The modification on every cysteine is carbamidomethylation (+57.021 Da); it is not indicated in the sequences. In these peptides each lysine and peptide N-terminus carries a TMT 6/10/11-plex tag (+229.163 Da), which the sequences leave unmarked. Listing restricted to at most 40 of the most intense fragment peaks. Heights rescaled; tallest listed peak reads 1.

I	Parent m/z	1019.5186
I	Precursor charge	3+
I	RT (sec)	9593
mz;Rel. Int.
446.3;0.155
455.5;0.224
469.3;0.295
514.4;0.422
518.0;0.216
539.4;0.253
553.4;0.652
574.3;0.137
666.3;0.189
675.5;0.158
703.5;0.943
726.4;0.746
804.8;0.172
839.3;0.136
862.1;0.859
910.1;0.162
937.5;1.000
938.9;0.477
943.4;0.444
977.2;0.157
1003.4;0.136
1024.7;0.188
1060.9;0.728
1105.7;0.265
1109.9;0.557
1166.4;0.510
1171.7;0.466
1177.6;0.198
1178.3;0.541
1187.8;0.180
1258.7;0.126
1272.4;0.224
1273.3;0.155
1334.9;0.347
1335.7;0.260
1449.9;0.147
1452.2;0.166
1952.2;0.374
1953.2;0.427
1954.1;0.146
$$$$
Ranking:
* ALCEPHPAPEFEDYFGQLPDLLLR (0.99)
Mods: only the fixed ones; Theoretical neutral mass: 3055.5316 Da; Share of listed intensity explained: 80%; Cleavages seen: 13 of 23; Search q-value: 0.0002; Protein: tRNA-splicing endonuclease positive effector (PAPYR_10549, A0ABQ8U5S2); Position in protein: 2898-2921; Taxon: Paratrimastix pyriformis; Observed mass: 3055.534 Da; Order not fixed by the main ion series: A1-C3, P5-H6, P9-E10, F11-E12, G16-Q17, P19-D20, L21-R24
Annotated peaks: 469.3 is b6++, 514.4 is y4, 518.0 is b7++, 553.4 is b8++, 574.3 is b3, 666.3 is b10++, 675.5 is a4, 703.5 is b4, 726.4 is y6, 804.8 is b12++, 839.3 is y7, 862.1 is b13++, 937.5 is b6, 943.4 is b14++, 1003.4 is y17-H2O++ or y17-NH3++, 1024.7 is y9, 1060.9 is y18++, 1105.7 is b8, 1109.9 is b17++, 1166.4 is b18++, 1171.7 is y10, 1177.6 is y20++, 1272.4 is b20++, 1334.9 is y11, 1335.7 is y11 iso1, 1449.9 is y12, 1952.2 is y16, 1953.2 is y16 iso1

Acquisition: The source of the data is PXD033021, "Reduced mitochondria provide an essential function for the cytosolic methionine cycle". The sample was sourced from Paratrimastix pyriformis. Sample conditions: material: cells; tmt channels: differential centrifugation subcellular fractions (LOPIT). The digestion used trypsin. Instrument: Orbitrap Fusion, CID. Expect fragment mass errors of up to 0.5 m/z.